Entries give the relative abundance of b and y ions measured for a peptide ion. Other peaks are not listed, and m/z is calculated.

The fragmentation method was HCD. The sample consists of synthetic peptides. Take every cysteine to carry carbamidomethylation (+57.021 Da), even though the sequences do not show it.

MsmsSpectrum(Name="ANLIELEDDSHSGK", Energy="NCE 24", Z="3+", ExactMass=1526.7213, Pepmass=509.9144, ions=[
    (1116.48, 12, "y10"),
    (987.44, 17, "y9"),
    (874.35, 21, "y8"),
    (745.31, 16, "y7"),
    (728.85, 16, "y13++"),
    (671.83, 76, "y12++"),
    (630.28, 5, "y6"),
    (615.29, 98, "y11++"),
    (558.74, 100, "y10++"),
    (541.30, 2, "b5"),
    (515.26, 5, "y5"),
    (494.22, 31, "y9++"),
    (437.68, 10, "y8++"),
    (428.23, 2, "y4"),
    (412.26, 5, "b4"),
    (373.16, 2, "y7++"),
    (315.65, 1, "y6++"),
    (299.17, 31, "b3"),
    (291.17, 6, "y3"),
    (204.13, 3, "y2"),
    (186.09, 68, "b2"),
    (147.11, 2, "y1")
])

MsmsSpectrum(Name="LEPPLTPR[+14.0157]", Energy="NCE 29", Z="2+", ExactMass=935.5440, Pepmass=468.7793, ions=[
    (694.42, 19, "y6"),
    (597.37, 17, "y5"),
    (500.32, 3, "y4"),
    (387.24, 2, "y3"),
    (347.72, 100, "y6++"),
    (299.19, 19, "y5++"),
    (243.13, 6, "b2")
])

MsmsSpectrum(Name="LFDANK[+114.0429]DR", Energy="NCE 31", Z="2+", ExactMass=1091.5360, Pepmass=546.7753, ions=[
    (979.46, 25, "y7"),
    (832.39, 100, "y6"),
    (717.36, 28, "y5"),
    (646.33, 18, "y4"),
    (532.28, 7, "y3"),
    (490.23, 8, "y7++"),
    (416.70, 2, "y6++"),
    (376.19, 9, "b3"),
    (359.19, 1, "y5++"),
    (323.67, 1, "y4++"),
    (290.15, 5, "y2"),
    (261.16, 10, "b2"),
    (175.12, 7, "y1")
])

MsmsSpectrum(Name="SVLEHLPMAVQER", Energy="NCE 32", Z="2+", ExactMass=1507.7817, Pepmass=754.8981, ions=[
    (1322.69, 2, "y11"),
    (1209.60, 6, "y10"),
    (1080.56, 15, "y9"),
    (943.50, 23, "y8"),
    (830.42, 100, "y7"),
    (733.37, 2, "y6"),
    (679.38, 16, "b6"),
    (661.85, 4, "y11++"),
    (605.31, 2, "y10++"),
    (602.33, 2, "y5"),
    (566.29, 22, "b5"),
    (540.78, 5, "y9++"),
    (539.29, 1, "b10++"),
    (531.29, 2, "y4"),
    (432.22, 2, "y3"),
    (429.23, 2, "b4"),
    (300.19, 5, "b3"),
    (187.11, 8, "b2"),
    (175.12, 7, "y1")
])

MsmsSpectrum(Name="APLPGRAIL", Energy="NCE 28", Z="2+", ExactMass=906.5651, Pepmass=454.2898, ions=[
    (836.54, 3, "y8"),
    (776.48, 1, "b8"),
    (739.48, 19, "y7"),
    (626.40, 100, "y6"),
    (529.35, 3, "y5"),
    (418.77, 7, "y8++"),
    (370.24, 2, "y7++"),
    (313.70, 13, "y6++"),
    (282.18, 9, "b3"),
    (245.19, 2, "y2"),
    (169.10, 28, "b2"),
    (132.10, 3, "y1")
])